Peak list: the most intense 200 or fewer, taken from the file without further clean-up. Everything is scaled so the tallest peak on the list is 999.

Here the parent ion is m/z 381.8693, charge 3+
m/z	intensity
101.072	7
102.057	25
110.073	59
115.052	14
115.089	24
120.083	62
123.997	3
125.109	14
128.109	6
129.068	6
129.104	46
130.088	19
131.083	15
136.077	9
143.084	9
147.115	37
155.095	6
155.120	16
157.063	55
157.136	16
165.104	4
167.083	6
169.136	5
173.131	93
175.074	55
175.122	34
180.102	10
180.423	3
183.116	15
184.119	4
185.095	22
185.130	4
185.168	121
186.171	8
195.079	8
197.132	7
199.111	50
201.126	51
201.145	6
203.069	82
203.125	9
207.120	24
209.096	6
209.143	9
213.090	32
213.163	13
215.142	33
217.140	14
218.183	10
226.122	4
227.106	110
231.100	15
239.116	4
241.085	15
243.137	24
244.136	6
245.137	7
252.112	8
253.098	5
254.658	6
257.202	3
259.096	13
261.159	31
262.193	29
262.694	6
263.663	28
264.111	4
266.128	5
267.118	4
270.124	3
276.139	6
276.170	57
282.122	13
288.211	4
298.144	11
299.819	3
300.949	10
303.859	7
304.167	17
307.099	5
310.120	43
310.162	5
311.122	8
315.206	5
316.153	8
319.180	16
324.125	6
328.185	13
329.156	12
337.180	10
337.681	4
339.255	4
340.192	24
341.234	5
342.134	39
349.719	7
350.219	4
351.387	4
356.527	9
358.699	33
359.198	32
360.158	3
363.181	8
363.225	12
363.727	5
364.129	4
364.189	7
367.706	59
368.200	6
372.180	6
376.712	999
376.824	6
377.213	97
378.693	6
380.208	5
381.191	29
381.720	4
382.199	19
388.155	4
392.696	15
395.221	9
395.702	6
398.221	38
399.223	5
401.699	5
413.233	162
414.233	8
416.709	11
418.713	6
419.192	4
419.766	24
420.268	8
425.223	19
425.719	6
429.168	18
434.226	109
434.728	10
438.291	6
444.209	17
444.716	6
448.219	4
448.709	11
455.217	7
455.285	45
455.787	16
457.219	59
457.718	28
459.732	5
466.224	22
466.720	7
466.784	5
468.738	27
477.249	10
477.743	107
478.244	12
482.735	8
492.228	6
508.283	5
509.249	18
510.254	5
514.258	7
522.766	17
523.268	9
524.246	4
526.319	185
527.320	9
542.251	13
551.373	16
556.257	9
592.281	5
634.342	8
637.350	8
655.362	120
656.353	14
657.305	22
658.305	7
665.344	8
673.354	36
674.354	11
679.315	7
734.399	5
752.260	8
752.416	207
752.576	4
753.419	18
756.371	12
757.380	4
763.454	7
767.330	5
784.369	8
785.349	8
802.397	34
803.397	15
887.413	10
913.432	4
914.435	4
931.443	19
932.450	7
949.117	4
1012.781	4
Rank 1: VIEEFQHNK, 0.99
Formula: C51H78N14O16 | Precursor mass error: +12.3 ppm | Explained intensity: 16% | Cleavages seen: 7 of 8 | Observed mass: 1142.586 Da
Fragment assignments:
a_2	185.17
imm F	120.08
imm H	110.07
y_7-H2O²⁺	457.22
y_1-H2O	129.10
y_3	398.22
y_1	147.12
y_5	673.35
y_6	802.40
y_2	261.16
y_7-H2O²⁺ iso1	457.72
imm E	102.06
y_7²⁺	466.22
y_7	931.44
y_1-NH3	130.09
y_8²⁺	522.77
y_2²⁺	131.08
y_6 iso1	803.40
y_6-H2O²⁺	392.70
b_2	213.16
y_5 iso1	674.35
y_5²⁺	337.18
y_8²⁺ iso1	523.27
a_2 iso1	186.17
y_8-NH3²⁺	514.26
imm Q	101.07
y_7 iso1	932.45
y_3-H2O	380.21
y_6²⁺	401.70
y_3 iso1	399.22
y_7-H2O	913.43
y_5²⁺ iso1	337.68
y_7-H2O iso1	914.44
Further peaks fit a co-eluting peptide: AAIMVTHDER, 3+, precursor 381.53. Ions: b_2 143.08, y_1 175.12, y_2 304.17, y_3 419.19, y_4 556.26, y_5 657.31, y_6 756.37, y_7 887.41

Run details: Conditions of this sample: material: bacterial cells; medium: meat simulation medium; time: exponential growth phase. Protein cleavage by trypsin. Peptides were fragmented with HCD and the spectra were recorded on Q Exactive HF-X.